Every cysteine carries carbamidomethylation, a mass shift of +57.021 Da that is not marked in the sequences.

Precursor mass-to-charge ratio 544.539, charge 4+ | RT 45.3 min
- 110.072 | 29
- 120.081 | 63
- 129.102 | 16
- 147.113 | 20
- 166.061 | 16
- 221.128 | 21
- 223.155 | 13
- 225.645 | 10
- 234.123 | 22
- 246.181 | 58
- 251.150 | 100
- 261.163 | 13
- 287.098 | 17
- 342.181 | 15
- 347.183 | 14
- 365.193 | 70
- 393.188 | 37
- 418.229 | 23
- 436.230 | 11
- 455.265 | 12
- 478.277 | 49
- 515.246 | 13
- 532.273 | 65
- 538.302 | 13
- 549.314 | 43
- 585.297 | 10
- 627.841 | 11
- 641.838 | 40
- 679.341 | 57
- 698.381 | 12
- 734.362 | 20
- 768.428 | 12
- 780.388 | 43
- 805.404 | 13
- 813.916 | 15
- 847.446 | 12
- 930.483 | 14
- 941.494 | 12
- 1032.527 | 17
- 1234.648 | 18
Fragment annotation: 147.113 (y1 +K), 246.181 (y2 +V), 418.229 (y4 +GD), 532.273 (y5 +N), 679.341 (y6 +F), 780.388 (y7 +T), 1234.648 (y11), 813.916 (y15++), 251.150 (b2 +LH), 365.193 (b3 +N), 478.277 (b4 +L), 549.314 (b5 +A), 941.494 (b9), 641.838 (b12++ +PPF), 698.381 (b13++ +L), 129.102 (y1-H2O), 515.246 (y5-NH3), 805.404 (y15-NH3++), 347.183 (b3-H2O), 223.155 (a2), 287.098 (internal NGD), 342.181 (internal PPF), 393.188 (internal PGTH), 436.230 (internal HNLA), 455.265 (internal PPFL), 110.072 (imm(H)), 120.081 (imm(F))
Top candidate: LHNLAPGTHPPFLTFNGDVK
Estimated probability: 99%
Runners-up: none close
Formula: C101H151N27O27 | Monoisotopic mass: 2174.1273 Da | Bonds covered: 12 of 19 | Source protein: Chloride intracellular channel protein 5 (CLIC5, Q9NZA1) | Taxon: Homo sapiens | Order not fixed by the main ion series: L1-H2, P6-H9, P10-F12, G17-D18

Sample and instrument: The biological source of the sample is Homo sapiens. Tandem mass spectra were obtained by HCD.